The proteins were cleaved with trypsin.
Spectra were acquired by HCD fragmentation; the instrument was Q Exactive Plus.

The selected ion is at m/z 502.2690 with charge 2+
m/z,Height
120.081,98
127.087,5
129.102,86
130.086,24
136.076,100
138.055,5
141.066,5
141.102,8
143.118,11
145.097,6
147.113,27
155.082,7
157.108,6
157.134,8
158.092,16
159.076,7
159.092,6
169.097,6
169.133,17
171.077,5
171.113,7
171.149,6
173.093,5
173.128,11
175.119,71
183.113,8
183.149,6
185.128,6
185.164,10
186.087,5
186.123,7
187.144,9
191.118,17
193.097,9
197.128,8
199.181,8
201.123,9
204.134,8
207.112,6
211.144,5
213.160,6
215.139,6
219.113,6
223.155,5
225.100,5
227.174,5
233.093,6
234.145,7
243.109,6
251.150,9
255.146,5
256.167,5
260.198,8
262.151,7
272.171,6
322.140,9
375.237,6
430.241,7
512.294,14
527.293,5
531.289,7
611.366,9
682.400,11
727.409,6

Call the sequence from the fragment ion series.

Taking the precursor at m/z 502.2690 with its charge of 2+, we get a neutral mass of 1002.523 Da.

y series | from C-terminus | start H2O + H+ (19.018):
y1 175.119: +156.101 = R
y2 262.151: +87.032 = S
y3 375.237: +113.086 = L/I
y4 512.294: +137.057 = H
y5 611.366: +99.072 = V
y6 682.400: +71.034 = A
From the last y ion to the whole peptide (MH+): 321.13 = a gap that this step does not resolve

Here is the b series, read from the N-terminus and starting from a proton (1.007):
b2 159.076: +158.069 = perhaps A + S, or G + T (order unknown)
b3 322.140: +163.064 = Y

That gives [gap 158.069]YAVHLSR; these steps do not settle the rest. Mass does not tell L from I, so L stands for either.

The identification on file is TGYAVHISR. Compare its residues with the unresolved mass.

158.069 = TG (calculated 158.069)
The peptide's calculated mass is 1002.525 Da.

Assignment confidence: almost certain, 99%
Peak identities:
175.119 → y(1)
262.151 → y(2)
375.237 → y(3)
512.294 → y(4)
611.366 → y(5)
682.400 → y(6)
159.076 → b(2)
322.140 → b(3)
157.108 → y(1)-H2O
158.092 → y(1)-NH3
141.066 → b(2)-H2O
136.076 → Imm-Y